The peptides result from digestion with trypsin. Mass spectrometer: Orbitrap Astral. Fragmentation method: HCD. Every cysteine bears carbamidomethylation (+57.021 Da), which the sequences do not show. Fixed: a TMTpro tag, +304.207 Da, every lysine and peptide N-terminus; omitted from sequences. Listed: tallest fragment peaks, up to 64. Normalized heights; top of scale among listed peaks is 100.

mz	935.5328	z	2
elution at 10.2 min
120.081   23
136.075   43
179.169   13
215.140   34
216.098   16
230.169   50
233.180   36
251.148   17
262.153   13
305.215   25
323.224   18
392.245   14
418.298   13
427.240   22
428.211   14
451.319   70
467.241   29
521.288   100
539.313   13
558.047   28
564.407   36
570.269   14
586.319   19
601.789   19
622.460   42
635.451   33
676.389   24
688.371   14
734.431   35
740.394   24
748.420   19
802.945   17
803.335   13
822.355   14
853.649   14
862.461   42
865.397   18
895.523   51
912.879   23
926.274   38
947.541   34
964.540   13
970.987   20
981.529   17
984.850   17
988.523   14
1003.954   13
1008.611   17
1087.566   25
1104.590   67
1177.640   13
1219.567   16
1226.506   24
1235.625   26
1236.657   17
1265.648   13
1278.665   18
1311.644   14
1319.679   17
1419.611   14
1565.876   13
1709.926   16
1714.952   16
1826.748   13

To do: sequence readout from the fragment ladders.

Precursor at m/z 935.5328 and 2+, hence neutral mass 1869.051 Da.

Starting from water plus a proton (19.018), the y series reads from the C-terminus:
y1 451.319: +432.301 = K(+304.21)
y2 564.407: +113.088 = L/I
y3 635.451: +71.044 = A
y5 895.523: +260.072 = possibly E + M
y6 1008.611: +113.088 = L/I
The last y ion falls 861.45 short of MH+, which corresponds to a gap, not read here

The b-ion series, read from the N-terminus, with a start of 1.007 (one proton):
b2 521.288: +520.281 = possibly D + T, or E + S, after taking off the terminal +304.21
b4 748.420: +227.132 = possibly A + R, or L/I + N, or Q + V
b5 862.461: +114.041 = N
b7 1104.590: +242.129 = possibly E + L/I
b8 1235.625: +131.035 = M
Subtracting water and the last b ion from MH+: 616.42 = a gap, not read here

b 1104.590 plus y 895.523 differs from the neutral mass plus two protons by 129.05 = E

Combined: [520.281 Da][227.132 Da]NLEMALK. These steps give only the mass of each gap. L is written for L/I.

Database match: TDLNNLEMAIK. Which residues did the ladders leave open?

- [+304.2071]-TD: calculated 520.282, observed 520.281
- LN: calculated 227.127, observed 227.132
The whole peptide comes to 1869.053 Da, against 1869.051 measured.

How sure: 99%
Peak assignments:
305.22	whole tag
451.32	y1
521.29	b2
564.41	y2
635.45	y3
748.42	b4
862.46	b5
895.52	y5
1008.61	y6
1087.57	b7-17
1104.59	b7
1235.63	b8